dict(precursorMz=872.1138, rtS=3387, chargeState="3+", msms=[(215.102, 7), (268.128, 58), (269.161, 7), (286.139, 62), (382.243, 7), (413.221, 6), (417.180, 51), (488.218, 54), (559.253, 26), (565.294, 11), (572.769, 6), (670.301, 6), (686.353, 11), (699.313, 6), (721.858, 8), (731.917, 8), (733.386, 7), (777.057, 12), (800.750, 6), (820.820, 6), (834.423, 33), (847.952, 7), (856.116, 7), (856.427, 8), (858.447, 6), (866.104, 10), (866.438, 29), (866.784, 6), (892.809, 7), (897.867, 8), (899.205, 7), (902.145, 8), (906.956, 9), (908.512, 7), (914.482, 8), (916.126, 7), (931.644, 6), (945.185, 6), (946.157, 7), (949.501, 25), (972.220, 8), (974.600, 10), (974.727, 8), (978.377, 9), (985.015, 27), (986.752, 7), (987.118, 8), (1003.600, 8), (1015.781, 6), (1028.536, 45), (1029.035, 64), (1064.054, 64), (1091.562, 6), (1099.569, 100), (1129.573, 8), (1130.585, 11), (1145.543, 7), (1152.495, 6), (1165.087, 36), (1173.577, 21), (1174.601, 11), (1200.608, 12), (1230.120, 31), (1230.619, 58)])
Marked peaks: y2 at 269.161, y3 at 382.243, y8 at 1129.573, y8++ at 565.294, y10++ at 686.353, y15++ at 949.501, y16++ at 985.015, y17++ at 1028.536, y18++ at 1064.054, y19++ at 1099.569, y20++ at 1165.087, y20+++ at 777.057, y21++ at 1200.608, y22+++ at 834.423, b2 at 215.102, b3 at 286.139, b4 at 417.180, b5 at 488.218, b6 at 559.253, b12++ at 572.769, b21++ at 1173.577, b22++ at 1230.120, b3-H2O at 268.128, b8-H2O at 699.313, p-H2O+++ at 866.104, p-NH3+++ at 866.438, y17++ isotope at 1029.035, y8 isotope at 1130.585, b22++ isotope at 1230.619
Sequence: (+42.01)-ATAMAASAAERAVLEEEFRWLLH
How sure: almost certain, 99%
PTMs: acetylation on the N-terminus; Precursor error: +7.1 ppm; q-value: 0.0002; From protein: Protein rogdi homolog (Rogdi, Q3TDK6); Protein positions: 2-24; Protein's organism: Mus musculus; Observed mass: 2613.320 Da; Residues whose order the peaks leave open: A9-A12, L14-E15, E16-W20

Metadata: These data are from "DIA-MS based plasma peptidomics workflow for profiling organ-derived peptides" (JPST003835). Sample origin: Mus musculus. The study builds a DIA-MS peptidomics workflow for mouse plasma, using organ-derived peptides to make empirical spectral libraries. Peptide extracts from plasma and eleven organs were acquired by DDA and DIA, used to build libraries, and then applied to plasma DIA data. Conditions of this sample: material: cerebellum; extract: endogenous peptide extract. A protease was not used on the sample before the peptides were measured. MS used: timsTOF HT.